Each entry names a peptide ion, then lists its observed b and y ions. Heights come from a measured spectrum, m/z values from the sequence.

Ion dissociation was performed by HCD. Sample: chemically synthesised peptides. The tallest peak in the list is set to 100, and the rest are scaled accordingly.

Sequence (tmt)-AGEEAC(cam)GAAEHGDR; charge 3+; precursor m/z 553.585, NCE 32
175.119	28	y1
242.617	30	y4^2
290.146	3	y2
301.207	3	b1
307.138	6	y5^2
342.657	21	y6^2
347.167	28	y3
358.229	5	b2
378.175	17	y7^2
406.686	31	y8^2
484.226	51	y4
486.701	32	y9^2
487.271	37	b3
522.220	14	y10^2
613.269	46	y5
616.314	100	b4
651.262	2	y12^2
656.793	6	b11^2
684.306	73	y6
685.304	23	b12^2
687.351	90	b5
742.817	12	b13^2
755.343	25	y7
812.365	89	y8
847.382	14	b6
904.403	34	b7
972.395	28	y9
975.440	20	b8
1043.432	4	y10
1046.477	10	b9
1175.520	14	b10

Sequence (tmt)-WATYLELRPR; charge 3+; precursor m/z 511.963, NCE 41
175.119	100	y1
271.182	65	y4^2
272.172	49	y2
392.245	6	y6^2
416.250	30	b1
473.777	4	y7^2
487.287	53	b2
541.357	14	y4
559.819	7	y9^2
588.334	75	b3
670.399	10	y5
751.398	32	b4
783.484	10	y6
864.482	24	b5
946.547	9	y7
993.524	5	b6
1047.595	7	y8
1118.632	7	y9

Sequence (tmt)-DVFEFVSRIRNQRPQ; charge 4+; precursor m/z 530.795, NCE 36
147.076	52	y1
244.129	19	y2
345.197	27	b1
418.578	3	y10^3
444.266	91	b2
456.262	10	y7^2
467.600	100	y11^3
493.615	10	b10^3
510.615	4	y12^3
528.289	4	y4
574.316	4	b12^3
577.829	10	y9^2
591.334	64	b3
592.660	19	y14^3
605.327	6	b8^2
626.350	7	b13^3
627.363	15	y10^2
642.332	9	y5
658.701	9	b14^3
700.897	10	y11^2
720.377	79	b4
765.418	6	y12^2
867.445	10	b5

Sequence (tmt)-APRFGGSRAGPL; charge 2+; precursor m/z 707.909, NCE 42
229.155	97	y2
286.176	21	y3
301.207	100	b1
357.213	4	y4
398.260	3	b2
408.240	3	b6^2
451.756	3	b7^2
509.283	23	y10^2
513.314	3	y5
529.806	30	b8^2
554.361	9	b3
557.809	38	y11^2
565.325	6	b9^2
593.836	10	b10^2
600.346	2	y6
642.362	20	b11^2
657.368	5	y7
714.389	22	y8
861.458	36	y9
902.505	8	b7
1114.612	7	y11

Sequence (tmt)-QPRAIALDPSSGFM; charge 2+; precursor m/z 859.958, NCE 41
150.058	11	y1
297.127	11	y2
358.229	34	b1
490.316	10	b7^2
547.830	100	b8^2
596.356	5	b9^2
611.383	3	b3
625.265	2	y6
639.872	4	b10^2
682.420	2	b4
711.899	3	b12^2
795.504	3	b5
866.541	8	b6
979.625	5	b7
1094.652	29	b8

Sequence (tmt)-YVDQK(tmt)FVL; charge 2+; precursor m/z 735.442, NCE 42
231.170	12	y2
393.234	76	b1
492.302	30	b2
546.826	32	b5^2
607.329	100	b3
620.361	20	b6^2
669.895	5	b7^2
735.387	21	b4
863.555	17	y5
978.582	8	y6
1077.651	6	y7

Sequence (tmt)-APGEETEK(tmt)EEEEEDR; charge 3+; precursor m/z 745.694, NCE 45
175.119	100	y1
290.146	42	y2
301.207	71	b1
398.260	2	b2
419.188	17	y3
455.282	10	b3
548.231	18	y4
584.324	16	b4
646.812	5	y8^2
650.861	3	b8^2
677.274	15	y5
711.333	1	y9^2
713.367	11	b5
715.382	4	b9^2
761.857	3	y10^2
779.904	3	b10^2
806.316	14	y6
814.414	4	b6
826.378	3	y11^2
844.425	3	b11^2
890.900	1	y12^2
919.410	3	y13^2
935.359	9	y7
943.457	6	b7
967.937	11	y14^2
973.468	1	b13^2
1030.981	2	b14^2
1292.617	1	y8
1780.792	3	y12

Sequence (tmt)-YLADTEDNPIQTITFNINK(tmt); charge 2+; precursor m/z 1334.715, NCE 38
376.276	52	y1
393.234	89	b1
490.319	72	y2
506.318	60	b2
577.355	40	b3
603.403	30	y3
692.382	100	b4
717.446	40	y4
793.429	14	b5
864.514	27	y5
922.472	19	b6
965.562	46	y6
1037.499	67	b7
1078.646	13	y7
1151.542	46	b8
1179.693	13	y8
1248.595	7	b9
1307.752	9	y9
1361.679	6	b10
1489.737	6	b11
1517.889	6	y11

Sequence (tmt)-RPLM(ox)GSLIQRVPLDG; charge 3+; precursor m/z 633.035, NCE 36
191.066	50	y2
386.271	17	b1
401.203	100	y4
444.252	33	b6^2
500.794	50	b7^2
557.336	83	b8^2
621.366	33	b9^2
656.373	33	y6
699.416	17	b10^2
784.431	83	y7
897.515	67	y8
1010.599	33	y9
1154.653	17	y11